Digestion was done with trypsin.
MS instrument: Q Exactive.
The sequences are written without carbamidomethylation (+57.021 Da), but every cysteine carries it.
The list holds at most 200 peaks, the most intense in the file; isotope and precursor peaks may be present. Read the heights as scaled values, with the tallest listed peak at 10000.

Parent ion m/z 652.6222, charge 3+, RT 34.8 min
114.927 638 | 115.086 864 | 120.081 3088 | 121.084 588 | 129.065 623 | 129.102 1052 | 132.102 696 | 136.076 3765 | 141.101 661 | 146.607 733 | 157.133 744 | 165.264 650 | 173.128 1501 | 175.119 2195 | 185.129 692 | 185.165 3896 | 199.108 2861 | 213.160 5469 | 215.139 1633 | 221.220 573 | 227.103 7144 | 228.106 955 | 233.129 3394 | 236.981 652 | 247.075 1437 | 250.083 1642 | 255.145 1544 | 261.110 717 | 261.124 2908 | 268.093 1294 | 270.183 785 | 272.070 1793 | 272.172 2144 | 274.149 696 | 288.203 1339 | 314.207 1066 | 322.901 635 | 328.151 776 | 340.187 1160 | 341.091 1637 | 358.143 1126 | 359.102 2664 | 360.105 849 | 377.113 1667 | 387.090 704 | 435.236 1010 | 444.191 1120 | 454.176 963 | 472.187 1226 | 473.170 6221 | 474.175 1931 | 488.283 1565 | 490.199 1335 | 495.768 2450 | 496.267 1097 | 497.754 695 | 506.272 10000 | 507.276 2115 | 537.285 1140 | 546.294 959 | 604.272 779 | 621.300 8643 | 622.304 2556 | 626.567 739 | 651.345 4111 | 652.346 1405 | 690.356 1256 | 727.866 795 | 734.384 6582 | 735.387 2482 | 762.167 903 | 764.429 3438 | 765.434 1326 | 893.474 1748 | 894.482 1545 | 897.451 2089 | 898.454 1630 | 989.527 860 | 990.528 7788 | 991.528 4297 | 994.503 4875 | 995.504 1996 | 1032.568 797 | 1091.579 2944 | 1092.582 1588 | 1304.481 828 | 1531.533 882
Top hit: ECSIPEMDPYLN(+0.98)AYPR
Assignment confidence: 0.99
PTMs: deamidation on N12
Formula: C85H126N20O29S2
Error: +0.3 ppm
Matched intensity: 43%
Cleavages seen: 10 of 15
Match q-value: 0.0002
Measured neutral mass: 1954.845 Da
Order taken from the database: E1-S3, P5-D8
Matched peaks:
m/z 175.12: y1
m/z 272.17: y2
m/z 435.24: y3
m/z 506.27: y4
m/z 621.30: y5
m/z 734.38: y6
m/z 897.45: y7
m/z 994.50: y8
m/z 497.75: y8(2+)
m/z 377.11: b3
m/z 490.20: b4
m/z 255.15: y2-NH3
m/z 604.27: y5-NH3
m/z 272.07: b2-H2O
m/z 359.10: b3-H2O
m/z 472.19: b4-H2O
m/z 340.19: internal-IPE
m/z 358.14: internal-PEM
m/z 473.17: internal-PEMD
m/z 136.08: immonium Y
m/z 360.11: b3-H2O iso1
m/z 474.18: internal-PEMD iso1
m/z 507.28: y4 iso1
m/z 622.30: y5 iso1
m/z 735.39: y6 iso1
m/z 898.45: y7 iso1
m/z 995.50: y8 iso1